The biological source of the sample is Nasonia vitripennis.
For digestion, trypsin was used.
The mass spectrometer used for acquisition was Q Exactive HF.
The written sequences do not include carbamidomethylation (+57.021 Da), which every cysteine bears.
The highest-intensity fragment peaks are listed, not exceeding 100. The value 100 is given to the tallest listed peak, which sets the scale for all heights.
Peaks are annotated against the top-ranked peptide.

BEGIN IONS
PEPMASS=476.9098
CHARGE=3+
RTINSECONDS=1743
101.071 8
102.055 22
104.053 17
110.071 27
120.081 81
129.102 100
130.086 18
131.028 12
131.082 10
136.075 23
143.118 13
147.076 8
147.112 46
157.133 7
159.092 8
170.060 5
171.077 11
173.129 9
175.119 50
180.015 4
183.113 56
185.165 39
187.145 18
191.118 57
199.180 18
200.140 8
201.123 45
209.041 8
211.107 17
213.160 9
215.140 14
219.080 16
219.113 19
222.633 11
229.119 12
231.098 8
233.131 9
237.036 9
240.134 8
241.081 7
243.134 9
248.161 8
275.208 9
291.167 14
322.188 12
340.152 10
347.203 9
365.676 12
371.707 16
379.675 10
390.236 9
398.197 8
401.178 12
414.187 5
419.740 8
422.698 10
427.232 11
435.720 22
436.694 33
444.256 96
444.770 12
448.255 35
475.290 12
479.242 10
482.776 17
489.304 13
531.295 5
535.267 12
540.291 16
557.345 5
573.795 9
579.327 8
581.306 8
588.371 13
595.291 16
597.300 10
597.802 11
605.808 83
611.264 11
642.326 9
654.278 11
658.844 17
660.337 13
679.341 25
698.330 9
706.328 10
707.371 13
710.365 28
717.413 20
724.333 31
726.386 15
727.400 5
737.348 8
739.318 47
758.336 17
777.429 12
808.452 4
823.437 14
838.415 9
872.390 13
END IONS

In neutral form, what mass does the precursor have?
M = (m/z − 1.00728) × 3 = 1427.708 Da.

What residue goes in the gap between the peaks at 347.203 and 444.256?
They sit 97.053 apart, and that matches proline (P) (residue mass 97.053).

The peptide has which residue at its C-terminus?
Arginine, symbol R.

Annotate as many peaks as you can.
104.053 = immonium M; 110.071 = immonium H; 120.081 = immonium F; 175.119 = y1; 191.118 = a2; 219.113 = b2; 222.633 = y4^2; 347.203 = y3; 379.675 = b6^2; 427.232 = y4-NH3; 436.694 = b7^2; 444.256 = y4; 482.776 = y8^2; 540.291 = y9^2; 557.345 = y5; 597.300 = y10-NH3^2; 597.802 = y10-NH3^2 M+1; 605.808 = y10^2; 679.341 = y11^2; 758.336 = b6; 808.452 = y7; 872.390 = b7

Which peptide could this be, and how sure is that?
AFMDRHNIPTAR (confidence 99%)